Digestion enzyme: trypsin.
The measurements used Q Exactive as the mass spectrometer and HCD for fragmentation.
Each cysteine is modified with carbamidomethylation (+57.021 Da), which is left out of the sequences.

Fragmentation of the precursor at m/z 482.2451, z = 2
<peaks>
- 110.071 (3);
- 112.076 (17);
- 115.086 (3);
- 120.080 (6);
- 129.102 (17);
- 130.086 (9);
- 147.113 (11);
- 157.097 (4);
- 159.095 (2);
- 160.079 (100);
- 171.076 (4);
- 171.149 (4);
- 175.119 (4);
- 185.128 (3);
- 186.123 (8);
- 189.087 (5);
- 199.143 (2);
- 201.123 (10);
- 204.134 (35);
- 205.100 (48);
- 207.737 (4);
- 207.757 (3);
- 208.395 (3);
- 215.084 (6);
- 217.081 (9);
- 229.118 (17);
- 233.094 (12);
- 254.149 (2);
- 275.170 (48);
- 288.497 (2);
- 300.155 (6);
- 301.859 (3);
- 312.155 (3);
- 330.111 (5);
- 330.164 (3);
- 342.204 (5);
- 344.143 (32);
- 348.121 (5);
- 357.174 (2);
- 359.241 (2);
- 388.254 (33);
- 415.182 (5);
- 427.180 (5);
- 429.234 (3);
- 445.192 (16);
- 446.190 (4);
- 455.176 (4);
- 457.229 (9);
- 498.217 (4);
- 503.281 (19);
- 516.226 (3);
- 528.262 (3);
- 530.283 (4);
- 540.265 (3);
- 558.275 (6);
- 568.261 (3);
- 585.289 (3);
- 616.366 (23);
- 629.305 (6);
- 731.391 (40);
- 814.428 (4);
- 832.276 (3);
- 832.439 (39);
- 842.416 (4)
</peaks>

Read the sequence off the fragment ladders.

The precursor has m/z 482.2451 and charge 2+, which gives a neutral mass of 962.476 Da.

Reading the y ions from the C-terminus, with water plus a proton (19.018) as the start:
y1 147.113: +128.095 = K
y2 204.134: +57.021 = G
y3 275.170: +71.036 = A
y4 388.254: +113.084 = L/I
y5 503.281: +115.027 = D
y6 616.366: +113.085 = L/I
y7 731.391: +115.025 = D
y8 832.439: +101.048 = T
Step from the last y ion to MH+: 131.04 = M

b-ion ladder, read starting at the N-terminus, from a single proton (1.007):
b2 233.094: +232.087 = tentatively M + T, order unknown
b3 348.121: +115.027 = D

Peptide match MTDLDLAGK; calc. mass 962.474 Da. The steps do not tell L from I, so the letters chosen there are not shown by the ladders.

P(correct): 99%
Fragment ions: y1-H2O 129.102, y1-NH3 130.086, y1 147.113, internal-LA 185.128, y2-H2O 186.123, internal-TD-CO 189.087, internal-DL-CO 201.123, y2 204.134, a2 205.100, b2-H2O 215.084, internal-TD 217.081, internal-DL 229.118, b2 233.094, y3 275.170, internal-DLA 300.155, internal-TDL-H2O 312.155, b3-H2O 330.111, internal-TDL 330.164, internal-LDL 342.204, internal-DLD 344.143, b3 348.121, internal-DLAG 357.174, y4 388.254, internal-TDLD 445.192, internal-DLDL 457.229, y5 503.281, y6 616.366, y7 731.391, y8-H2O 814.428, y8 832.439